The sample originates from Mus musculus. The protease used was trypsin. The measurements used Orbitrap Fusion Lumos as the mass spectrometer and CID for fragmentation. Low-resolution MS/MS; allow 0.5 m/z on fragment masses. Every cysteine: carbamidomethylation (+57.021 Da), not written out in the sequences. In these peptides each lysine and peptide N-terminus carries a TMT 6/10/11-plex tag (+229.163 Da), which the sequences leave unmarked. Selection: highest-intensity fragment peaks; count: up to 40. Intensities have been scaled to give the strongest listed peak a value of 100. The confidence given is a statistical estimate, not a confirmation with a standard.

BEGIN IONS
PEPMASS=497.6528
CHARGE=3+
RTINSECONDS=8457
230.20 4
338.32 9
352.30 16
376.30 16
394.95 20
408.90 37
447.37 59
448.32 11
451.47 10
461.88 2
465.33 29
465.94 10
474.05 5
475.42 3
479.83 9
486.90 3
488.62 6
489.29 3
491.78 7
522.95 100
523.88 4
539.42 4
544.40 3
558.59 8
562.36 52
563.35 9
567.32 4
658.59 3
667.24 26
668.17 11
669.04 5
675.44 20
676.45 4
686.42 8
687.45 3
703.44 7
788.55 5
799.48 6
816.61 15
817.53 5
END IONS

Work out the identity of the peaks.
* 376.30 = y1 +K
* 447.37 = y2 +A
* 562.36 = y3 +D
* 675.44 = y4 +I
* 338.32 = y4 2+
* 788.55 = y5 +I
* 394.95 = y5 2+
* 703.44 = b4
* 352.30 = b4 2+
* 816.61 = b5 +I
* 408.90 = b5 2+
* 465.33 = b6 2+ +I
* 522.95 = b7 2+ +D
* 558.59 = b8 2+ +A
* 539.42 = b3-NH3
* 686.42 = b4-NH3
* 799.48 = b5-NH3
* 448.32 = y2 13C
* 563.35 = y3 13C
* 676.45 = y4 13C
* 687.45 = b4-NH3 13C
* 817.53 = b5 13C

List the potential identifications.
RGLFIIDAK - 0.99